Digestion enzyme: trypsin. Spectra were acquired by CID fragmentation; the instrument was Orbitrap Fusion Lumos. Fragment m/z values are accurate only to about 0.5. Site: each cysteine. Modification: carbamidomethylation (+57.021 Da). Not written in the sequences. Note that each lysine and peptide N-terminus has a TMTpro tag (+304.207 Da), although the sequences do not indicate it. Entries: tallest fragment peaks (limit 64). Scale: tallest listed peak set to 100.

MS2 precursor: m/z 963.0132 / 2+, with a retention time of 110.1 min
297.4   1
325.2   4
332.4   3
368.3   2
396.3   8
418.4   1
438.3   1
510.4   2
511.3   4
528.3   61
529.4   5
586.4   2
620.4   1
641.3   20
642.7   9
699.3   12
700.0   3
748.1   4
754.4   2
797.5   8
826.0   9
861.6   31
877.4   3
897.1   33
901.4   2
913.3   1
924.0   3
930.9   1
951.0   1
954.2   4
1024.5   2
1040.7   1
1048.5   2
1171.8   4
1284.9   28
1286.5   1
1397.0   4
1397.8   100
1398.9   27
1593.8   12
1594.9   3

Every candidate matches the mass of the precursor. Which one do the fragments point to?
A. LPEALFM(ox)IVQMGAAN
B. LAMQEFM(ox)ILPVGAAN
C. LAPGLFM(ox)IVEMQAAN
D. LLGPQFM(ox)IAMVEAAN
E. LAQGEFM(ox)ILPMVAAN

B fits best. Matched b and y fragment ions: 3 for A, 15 for B, 2 for C, 1 for D and 1 for E.

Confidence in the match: near certain, 99%
What each peak is: y4+ at 332.4; b1+ at 418.4; y6-H2O+ at 510.4; y6-NH3+ at 511.3; y6+ at 528.3; y6+ iso1 at 529.4; b3+ at 620.4; y7+ at 641.3; y8+ at 754.4; b5+ at 877.4; y9+ at 901.4; precursor-H2O++ at 954.2; b6+ at 1024.5; b7+ at 1171.8; b8+ at 1284.9; b9+ at 1397.8; b9+ iso1 at 1398.9; b11+ at 1593.8; b11+ iso1 at 1594.9